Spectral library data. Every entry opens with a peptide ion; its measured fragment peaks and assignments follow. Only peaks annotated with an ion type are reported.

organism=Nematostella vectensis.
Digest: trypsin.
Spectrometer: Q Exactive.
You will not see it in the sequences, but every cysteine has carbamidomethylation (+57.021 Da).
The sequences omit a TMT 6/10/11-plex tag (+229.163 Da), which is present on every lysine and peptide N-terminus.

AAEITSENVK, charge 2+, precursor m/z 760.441
- 230.1696 (100) "whole tag";
- 273.2115 (11) "a1";
- 301.2062 (22) "b1";
- 344.2479 (4) "a2";
- 372.2434 (12) "b2";
- 376.2746 (36) "y1";
- 473.2906 (6) "a3";
- 475.3424 (10) "y2";
- 501.2861 (34) "b3";
- 589.3855 (11) "y3";
- 614.3700 (19) "b4";
- 715.4210 (9) "b5";
- 718.4296 (4) "y4";
- 787.4495 (6) "y5-18";
- 802.4486 (5) "b6";
- 805.4592 (11) "y5";
- 888.4951 (5) "y6-18";
- 906.5053 (14) "y6";
- 931.4925 (9) "b7";
- 1019.5914 (8) "y7";
- 1045.5327 (15) "b8";
- 1144.6034 (8) "b9";
- 1148.6299 (8) "y8";
- 1219.6705 (10) "y9"
Reliability: 99%